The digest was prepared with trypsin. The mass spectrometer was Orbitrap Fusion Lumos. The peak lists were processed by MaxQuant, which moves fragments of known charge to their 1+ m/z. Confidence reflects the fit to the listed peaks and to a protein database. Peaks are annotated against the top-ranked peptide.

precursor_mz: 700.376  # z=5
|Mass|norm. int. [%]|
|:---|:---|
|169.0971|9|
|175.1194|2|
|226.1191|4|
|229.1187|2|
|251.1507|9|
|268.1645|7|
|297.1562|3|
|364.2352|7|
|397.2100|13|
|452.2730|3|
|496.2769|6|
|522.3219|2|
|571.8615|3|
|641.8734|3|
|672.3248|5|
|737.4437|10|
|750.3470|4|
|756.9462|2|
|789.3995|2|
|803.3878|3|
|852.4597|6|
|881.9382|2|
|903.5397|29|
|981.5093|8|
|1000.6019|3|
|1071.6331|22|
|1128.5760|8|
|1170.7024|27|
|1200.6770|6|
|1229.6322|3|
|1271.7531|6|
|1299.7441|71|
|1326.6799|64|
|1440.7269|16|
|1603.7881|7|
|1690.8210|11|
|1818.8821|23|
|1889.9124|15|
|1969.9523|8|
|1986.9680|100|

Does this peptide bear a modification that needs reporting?
No, none.

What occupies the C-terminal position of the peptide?
R = arginine.

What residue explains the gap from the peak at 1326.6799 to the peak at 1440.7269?
The match is asparagine (N): gap 114.0470, residue mass 114.0429.

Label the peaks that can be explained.
175.1194 y1
737.4437 y6
981.5093 y8
1128.5760 y9
1229.6322 y10
1326.6799 y11
1440.7269 y12
1603.7881 y13
1690.8210 y14
1818.8821 y16
1889.9124 y17
1986.9680 y18
251.1507 b2
364.2352 b3
903.5397 b8
452.2730 b8^2
1000.6019 b9
1071.6331 b10
1170.7024 b11
1299.7441 b12
1969.9523 y18-17
1271.7531 a12
169.0971 internal-PA
226.1191 internal-PAG
229.1187 internal-VE
268.1645 internal-VPA
297.1562 internal-PAGA
397.2100 internal-PAVE
496.2769 internal-PAVEV

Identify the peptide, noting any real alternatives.
LHIKPSQVPAVEVIPAGASYNPTFEDHQALLR - 99%

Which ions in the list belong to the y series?
y1, y6, y8, y9, y10, y11, y12, y13, y14, y16, y17 and y18.

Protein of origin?
Ribosome biogenesis protein NOP53 (Nop53, Q8BK35), residues 228 to 259.

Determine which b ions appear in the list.
b2, b3, b8, b9, b10, b11 and b12.

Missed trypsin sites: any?
The peptide contains none.